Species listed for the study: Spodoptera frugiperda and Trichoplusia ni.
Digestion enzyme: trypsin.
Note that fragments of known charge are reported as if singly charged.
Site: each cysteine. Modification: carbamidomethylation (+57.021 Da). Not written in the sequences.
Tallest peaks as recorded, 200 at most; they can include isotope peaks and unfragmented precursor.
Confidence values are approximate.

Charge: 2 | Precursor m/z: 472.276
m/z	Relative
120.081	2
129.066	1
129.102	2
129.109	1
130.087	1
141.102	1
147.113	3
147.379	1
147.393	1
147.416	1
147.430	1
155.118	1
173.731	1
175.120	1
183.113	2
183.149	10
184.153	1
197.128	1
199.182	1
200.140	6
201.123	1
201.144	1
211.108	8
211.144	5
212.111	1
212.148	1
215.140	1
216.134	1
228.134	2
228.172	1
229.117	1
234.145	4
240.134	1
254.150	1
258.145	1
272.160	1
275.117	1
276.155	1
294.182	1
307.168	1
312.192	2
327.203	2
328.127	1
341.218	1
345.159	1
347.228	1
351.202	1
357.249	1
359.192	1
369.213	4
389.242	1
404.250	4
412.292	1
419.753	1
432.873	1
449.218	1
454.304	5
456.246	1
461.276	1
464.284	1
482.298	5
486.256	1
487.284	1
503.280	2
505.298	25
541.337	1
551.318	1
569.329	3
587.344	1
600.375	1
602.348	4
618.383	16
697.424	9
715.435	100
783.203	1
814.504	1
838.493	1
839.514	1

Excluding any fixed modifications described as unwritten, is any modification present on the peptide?
Yes, this peptide has acetylation on the N-terminus.

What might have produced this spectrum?
1. (+42.01)-SVPLTGLSK | secure

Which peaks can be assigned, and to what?
147.11  y1
234.15  y2
347.23  y3
404.25  y4
505.30  y5
618.38  y6
715.44  y7
814.50  y8
229.12  b2
129.10  y1-18
130.09  y1-17
216.13  y2-18
487.28  y5-18
600.38  y6-18
697.42  y7-18
211.11  b2-18
201.12  a2
183.15  internal-PL-28
197.13  internal-VP
211.14  internal-PL
215.14  internal-LT
240.13  internal-GLS-18
254.15  internal-LTG-18
258.15  internal-GLS
272.16  internal-LTG
294.18  internal-PLT-18
312.19  internal-PLT
359.19  internal-TGLS
369.21  internal-PLTG
482.30  internal-PLTGL
569.33  internal-PLTGLS
184.15  internal-PL-28 isotope
212.11  b2-18 isotope
212.15  internal-PL isotope

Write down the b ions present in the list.
b2.

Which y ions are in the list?
y1, y2, y3, y4, y5, y6, y7 and y8.

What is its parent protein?
Phosphatidylinositol 5-phosphate 4-kinase type-2 alpha isoform X1 (LOC113493839, A0A7E5VHE1, Trichoplusia ni), residues 2 to 10.

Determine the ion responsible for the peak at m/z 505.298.
It is y5 at m/z 505.298: the last 5 residues (TGLSK), charge 1+.